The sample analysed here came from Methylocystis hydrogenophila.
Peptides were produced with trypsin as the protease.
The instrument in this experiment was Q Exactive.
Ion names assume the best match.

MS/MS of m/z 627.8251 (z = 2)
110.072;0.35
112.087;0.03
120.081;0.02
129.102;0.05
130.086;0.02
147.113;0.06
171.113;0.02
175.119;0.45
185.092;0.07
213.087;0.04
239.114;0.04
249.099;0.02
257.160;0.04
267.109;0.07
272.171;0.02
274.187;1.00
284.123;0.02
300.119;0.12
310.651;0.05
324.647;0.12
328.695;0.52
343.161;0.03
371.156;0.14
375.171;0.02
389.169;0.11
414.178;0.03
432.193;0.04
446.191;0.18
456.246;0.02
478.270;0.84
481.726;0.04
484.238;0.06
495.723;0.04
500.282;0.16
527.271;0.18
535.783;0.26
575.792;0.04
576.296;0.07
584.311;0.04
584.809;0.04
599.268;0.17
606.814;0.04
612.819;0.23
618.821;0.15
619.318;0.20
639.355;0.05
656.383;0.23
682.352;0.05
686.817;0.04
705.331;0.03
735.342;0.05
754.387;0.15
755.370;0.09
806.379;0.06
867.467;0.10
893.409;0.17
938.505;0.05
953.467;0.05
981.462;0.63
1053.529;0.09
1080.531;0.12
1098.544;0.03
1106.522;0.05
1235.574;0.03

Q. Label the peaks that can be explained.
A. y1 (175.119) | y2 (274.187) | y4 (500.282) | y5 (656.383) | y5²⁺ (328.695) | y8²⁺ (478.270) | y9²⁺ (535.783) | y10²⁺ (584.311) | b2 (185.092) | b3 (300.119) | b4 (371.156) | b5 (484.238) | b6 (599.268) | b7 (755.370) | b9 (981.462) | b10 (1080.531) | y2-NH3 (257.160) | y5-NH3 (639.355) | y6-NH3 (754.387) | y7-NH3 (867.467) | y8-NH3 (938.505) | y9-NH3 (1053.529) | y9-NH3²⁺ (527.271) | y10-NH3²⁺ (575.792) | a4 (343.161) | a5 (456.246) | a9 (953.467) | precursor-H2O²⁺ (618.821) | precursor-NH3²⁺ (619.318) | internal PD (213.087) | internal PDA (284.123) | imm. R-NH3 (112.087) | y10²⁺ M+1 (584.809)

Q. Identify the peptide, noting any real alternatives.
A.
1) SPDAIDRPEVR - 99%
Further peaks fit a co-eluting peptide: HEFPHENVSTEYHTR [z=3] - b2 (267.109) | b3 (414.178) | y5 (705.331) | y6 (806.379) | y7 (893.409) | y9 (1106.522)